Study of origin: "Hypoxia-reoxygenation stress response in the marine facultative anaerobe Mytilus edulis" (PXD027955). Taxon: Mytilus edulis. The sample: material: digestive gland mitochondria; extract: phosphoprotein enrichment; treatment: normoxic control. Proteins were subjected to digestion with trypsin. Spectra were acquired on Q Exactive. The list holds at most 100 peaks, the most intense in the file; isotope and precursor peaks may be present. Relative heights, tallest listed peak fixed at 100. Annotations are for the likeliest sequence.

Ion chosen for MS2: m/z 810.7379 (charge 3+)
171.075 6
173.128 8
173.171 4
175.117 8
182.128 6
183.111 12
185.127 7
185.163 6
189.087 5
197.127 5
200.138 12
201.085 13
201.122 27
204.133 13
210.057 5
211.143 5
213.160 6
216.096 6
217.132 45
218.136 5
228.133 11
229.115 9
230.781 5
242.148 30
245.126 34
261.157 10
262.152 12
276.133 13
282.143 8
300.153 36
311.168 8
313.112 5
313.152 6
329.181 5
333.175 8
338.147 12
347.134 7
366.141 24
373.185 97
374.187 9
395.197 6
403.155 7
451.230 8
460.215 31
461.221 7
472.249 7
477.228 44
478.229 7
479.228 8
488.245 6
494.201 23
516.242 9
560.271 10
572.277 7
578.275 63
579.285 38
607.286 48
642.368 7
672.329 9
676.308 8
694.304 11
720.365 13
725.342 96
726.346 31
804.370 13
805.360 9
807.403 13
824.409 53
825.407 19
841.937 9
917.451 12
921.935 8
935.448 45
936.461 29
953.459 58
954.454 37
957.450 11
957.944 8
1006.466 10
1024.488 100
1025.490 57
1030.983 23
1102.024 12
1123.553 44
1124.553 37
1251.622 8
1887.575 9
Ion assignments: 204.13 = y2 | 333.18 = y3 | 477.23 = y5 | 578.28 = y6 | 725.34 = y7 | 824.41 = y8 | 953.46 = y9 | 1024.49 = y10 | 1123.55 = y11 | 1251.62 = y12 | 242.15 = b2 | 460.22 = b3 | 607.29 = b4 | 720.37 = b5 | 807.40 = b6 | 935.45 = b7 | 560.27 = y6-H2O | 1006.47 = y10-H2O | 917.45 = b7-H2O | 579.29 = a4 | 173.13 = int LS-CO | 183.11 = int LS-H2O | 200.14 = int QV-CO | 201.09 = int AE | 201.12 = int LS | 216.10 = int SQ | 217.13 = int PF-CO | 228.13 = int QV | 229.12 = int EV | 245.13 = int PF | 261.16 = int FL | 276.13 = int FQ | 282.14 = int VAE-H2O | 300.15 = int VAE | 311.17 = int LSQ-H2O | 329.18 = int LSQ | 338.15 = int W[+31.9898]F-CO | 347.13 = int QW[+31.9898] | 366.14 = int W[+31.9898]F | 373.19 = int QPF | 472.25 = int PFQV | 479.23 = int W[+31.9898]FL | 494.20 = int QW[+31.9898]F | 672.33 = int PFQVAE | 218.14 = int PF-CO isotope | 374.19 = int QPF isotope | 461.22 = b3 isotope | 478.23 = y5 isotope | 726.35 = y7 isotope | 825.41 = y8 isotope | 954.45 = y9 isotope | 1025.49 = y10 isotope | 1124.55 = y11 isotope
First choice: IQW[+31.9898]FLSQPFQVAEVFTGSEGK
Assignment confidence: 0.90
Modified residues: dioxidation on W3 | Theoretical neutral mass: 2429.1903 Da | Share of listed intensity explained: 83% | Bond coverage: 16 of 20 | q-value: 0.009 | Neutral mass: 2429.192 Da